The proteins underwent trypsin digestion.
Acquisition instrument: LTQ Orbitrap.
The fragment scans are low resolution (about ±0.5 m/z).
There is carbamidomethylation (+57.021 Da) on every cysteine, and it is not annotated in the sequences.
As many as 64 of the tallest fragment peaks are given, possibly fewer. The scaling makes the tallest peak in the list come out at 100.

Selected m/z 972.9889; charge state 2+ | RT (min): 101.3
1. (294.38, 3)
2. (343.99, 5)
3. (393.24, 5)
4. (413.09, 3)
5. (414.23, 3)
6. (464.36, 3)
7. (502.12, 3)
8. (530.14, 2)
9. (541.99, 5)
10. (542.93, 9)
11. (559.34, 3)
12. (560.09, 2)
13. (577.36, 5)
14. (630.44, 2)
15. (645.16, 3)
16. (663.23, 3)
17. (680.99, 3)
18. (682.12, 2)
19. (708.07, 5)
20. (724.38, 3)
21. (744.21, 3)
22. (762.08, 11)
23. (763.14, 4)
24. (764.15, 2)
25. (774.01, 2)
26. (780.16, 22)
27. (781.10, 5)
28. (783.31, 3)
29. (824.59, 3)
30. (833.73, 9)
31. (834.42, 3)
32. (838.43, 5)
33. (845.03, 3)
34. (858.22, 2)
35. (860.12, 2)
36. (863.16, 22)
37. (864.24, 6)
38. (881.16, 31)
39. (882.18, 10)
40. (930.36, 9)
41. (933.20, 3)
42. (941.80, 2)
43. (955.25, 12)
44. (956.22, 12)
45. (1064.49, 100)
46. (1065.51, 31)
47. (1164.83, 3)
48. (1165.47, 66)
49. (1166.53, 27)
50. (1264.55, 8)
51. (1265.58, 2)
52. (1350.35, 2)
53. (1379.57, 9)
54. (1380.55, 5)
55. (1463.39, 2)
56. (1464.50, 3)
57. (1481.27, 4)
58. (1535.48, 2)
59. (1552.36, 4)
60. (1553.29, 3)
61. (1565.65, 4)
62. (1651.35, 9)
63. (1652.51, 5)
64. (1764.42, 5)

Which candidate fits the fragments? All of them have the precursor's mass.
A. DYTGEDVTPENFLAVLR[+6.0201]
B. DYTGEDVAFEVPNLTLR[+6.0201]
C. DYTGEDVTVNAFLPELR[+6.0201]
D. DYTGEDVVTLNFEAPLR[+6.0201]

The answer is A.

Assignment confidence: high, 99%
Matched peaks:
393.24 → y3
577.36 → y5
680.99 → b6
724.38 → y6
762.08 → b7-H2O
780.16 → b7
781.10 → b7 iso1
783.31 → y14++
833.73 → y15++
838.43 → y7
863.16 → b8-H2O
864.24 → b8-H2O iso1
881.16 → b8
882.18 → b8 iso1
1064.49 → y9
1065.51 → y9 iso1
1165.47 → y10
1166.53 → y10 iso1
1264.55 → y11
1265.58 → y11 iso1
1350.35 → b12-H2O
1379.57 → y12
1380.55 → y12 iso1
1463.39 → b13-H2O
1464.50 → b13-NH3
1535.48 → b14-NH3
1552.36 → b14
1553.29 → b14 iso1
1565.65 → y14